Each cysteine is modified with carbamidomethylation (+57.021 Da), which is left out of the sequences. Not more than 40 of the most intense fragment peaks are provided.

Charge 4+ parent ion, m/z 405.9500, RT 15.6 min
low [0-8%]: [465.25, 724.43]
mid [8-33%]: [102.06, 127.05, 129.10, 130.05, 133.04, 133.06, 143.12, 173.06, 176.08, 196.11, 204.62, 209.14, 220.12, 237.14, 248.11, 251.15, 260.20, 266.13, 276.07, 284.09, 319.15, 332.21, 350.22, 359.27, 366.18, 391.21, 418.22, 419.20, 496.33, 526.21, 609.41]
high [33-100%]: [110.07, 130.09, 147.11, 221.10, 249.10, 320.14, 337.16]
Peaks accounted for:
147.11: y1
260.20: y2
359.27: y3
496.33: y4
609.41: y5
724.43: y6
266.13: b2
337.16: b3
129.10: y1-H2O
130.09: y1-NH3
248.11: b2-H2O
249.10: b2-NH3
319.15: b3-H2O
320.14: b3-NH3
418.22: b4-H2O
419.20: b4-NH3
173.06: internal GD
209.14: internal HV-CO
237.14: internal HV
251.15: internal IH
276.07: internal DC
350.22: internal IHV
366.18: internal DIH
465.25: internal DIHV
526.21: internal CDIH
102.06: E immonium
110.07: H immonium
133.04: C(cam) immonium
Candidate: QHAVEGDCDIHVLK
Estimated confidence: very high
Other possibilities: nothing close
Modified residues: only the fixed ones; Chemical formula: C68H109N21O23S; Calculated mass: 1619.7726 Da; Bond coverage: 8 of 13; Taxon: Bos taurus; Observed mass: 1619.771 Da; Peptide ends: one end was not made by the enzyme; Residues whose order the peaks leave open: Q1-H2, V4-C8

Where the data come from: The biological source of the sample is Homo sapiens. Cleaved with trypsin. Note that the data were acquired on Q Exactive with HCD fragmentation.